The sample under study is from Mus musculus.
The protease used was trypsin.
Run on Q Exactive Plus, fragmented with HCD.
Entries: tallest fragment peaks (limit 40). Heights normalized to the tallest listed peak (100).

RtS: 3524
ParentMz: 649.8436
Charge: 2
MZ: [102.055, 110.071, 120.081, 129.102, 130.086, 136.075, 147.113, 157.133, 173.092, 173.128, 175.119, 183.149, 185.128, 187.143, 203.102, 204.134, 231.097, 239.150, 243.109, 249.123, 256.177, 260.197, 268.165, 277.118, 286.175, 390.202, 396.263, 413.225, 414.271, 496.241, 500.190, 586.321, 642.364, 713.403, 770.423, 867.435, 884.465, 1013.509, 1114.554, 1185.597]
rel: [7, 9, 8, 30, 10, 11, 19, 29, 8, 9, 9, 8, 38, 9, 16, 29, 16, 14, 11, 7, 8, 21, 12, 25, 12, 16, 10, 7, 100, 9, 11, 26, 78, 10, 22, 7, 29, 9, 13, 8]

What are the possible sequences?
IATENGAPMPLGK (confidence 99%)

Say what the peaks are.
102.055 is imm E, 129.102 is y1-H2O+, 130.086 is y1-NH3+, 147.113 is y1+, 157.133 is a2+, 173.092 is internal-AT, 185.128 is b2+, 203.102 is internal-TE-CO, 204.134 is y2+, 231.097 is internal-TE, 243.109 is internal-NGA, 268.165 is b3-H2O+, 286.175 is b3+, 396.263 is y4-H2O+, 414.271 is y4+, 642.364 is y6+, 713.403 is y7+, 770.423 is y8+, 867.435 is y9-NH3+, 884.465 is y9+, 1013.509 is y10+, 1114.554 is y11+, 1185.597 is y12+

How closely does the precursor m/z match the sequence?
The error is +2.0 ppm, given a calculated m/z of 649.8423.

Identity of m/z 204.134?
m/z 204.134, ion y2+, the last 2 residues (GK), charge 1+.